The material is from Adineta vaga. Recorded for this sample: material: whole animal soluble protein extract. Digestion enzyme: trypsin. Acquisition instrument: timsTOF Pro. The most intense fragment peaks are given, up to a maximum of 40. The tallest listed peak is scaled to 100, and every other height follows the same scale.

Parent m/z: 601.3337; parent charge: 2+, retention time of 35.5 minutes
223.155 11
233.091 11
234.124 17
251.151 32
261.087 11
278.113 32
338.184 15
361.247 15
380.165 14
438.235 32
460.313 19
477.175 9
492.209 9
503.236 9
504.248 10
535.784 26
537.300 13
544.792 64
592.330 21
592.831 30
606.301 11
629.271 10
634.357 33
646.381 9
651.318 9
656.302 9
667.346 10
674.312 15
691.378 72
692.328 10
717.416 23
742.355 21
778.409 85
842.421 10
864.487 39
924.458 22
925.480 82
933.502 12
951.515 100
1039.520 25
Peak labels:
  361.247 y3 +TIK
  460.313 y4 +V
  646.381 y6 +AD
  717.416 y7 +A
  864.487 y8 +F
  951.515 y9 +S
  544.792 y10^2 +H
  251.151 b2 +IH
  338.184 b3 +S
  742.355 b7
  933.502 y9-H2O
  535.784 y10-H2O^2
  924.458 b9-H2O
  223.155 a2
  592.330 prec-H2O^2
  592.831 prec-H2O^2+i
Top candidate: IHSFAADVTIK
Estimated confidence: 0.99
Modified residues: none
Calculated mass: 1200.6503 Da
Share of listed intensity explained: 46%
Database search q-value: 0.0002
Residues whose order the peaks leave open: A6-D7, T9-K11